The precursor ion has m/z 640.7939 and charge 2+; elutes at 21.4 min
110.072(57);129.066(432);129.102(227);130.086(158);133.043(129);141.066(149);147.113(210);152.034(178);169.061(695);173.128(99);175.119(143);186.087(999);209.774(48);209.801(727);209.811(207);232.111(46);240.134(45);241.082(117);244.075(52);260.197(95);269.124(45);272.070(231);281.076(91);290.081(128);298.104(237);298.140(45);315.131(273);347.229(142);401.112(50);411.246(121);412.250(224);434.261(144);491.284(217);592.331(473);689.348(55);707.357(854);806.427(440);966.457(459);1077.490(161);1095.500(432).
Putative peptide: GQEC[+57.0215]VDTGSSIK (prob. 0.99)
Modified residues: carbamidomethylation on C4
Monoisotopic mass: 1279.5714 Da
Share of listed intensity explained: 70%
Cleavages seen: 10 of 11
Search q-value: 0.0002
Observed mass: 1279.573 Da
Stretches of unproven order: G1-Q2
Ions assigned:
110.072(57) <unknown>;129.066(432) <unknown>;129.102(227) <y1-H2O>;130.086(158) <y1-NH3>;133.043(129) <Imm-C(cam)>;141.066(149) <unknown>;147.113(210) <y1>;152.034(178) <unknown>;169.061(695) <b2-NH3>;173.128(99) <unknown>;175.119(143) <unknown>;186.087(999) <b2>;209.774(48) <unknown>;209.801(727) <unknown>;209.811(207) <unknown>;232.111(46) <unknown>;240.134(45) <unknown>;241.082(117) <unknown>;244.075(52) <unknown>;260.197(95) <y2>;269.124(45) <unknown>;272.070(231) <internal EC[+57.0215]-H2O>;281.076(91) <unknown>;290.081(128) <internal EC[+57.0215]>;298.104(237) <b3-NH3>;298.140(45) <unknown>;315.131(273) <b3>;347.229(142) <y3>;401.112(50) <unknown>;411.246(121) <unknown>;412.250(224) <unknown>;434.261(144) <y4>;491.284(217) <y5>;592.331(473) <y6>;689.348(55) <y7-H2O>;707.357(854) <y7>;806.427(440) <y8>;966.457(459) <y9>;1077.490(161) <y10-H2O>;1095.500(432) <y10>.

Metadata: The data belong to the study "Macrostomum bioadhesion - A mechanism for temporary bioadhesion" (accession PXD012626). organism=Macrostomum lignano. Sample details: strain: DV1; material: tail tissue; extract: deglycosylated. The digesting enzyme was trypsin. How were the spectra acquired? On Q Exactive, using HCD.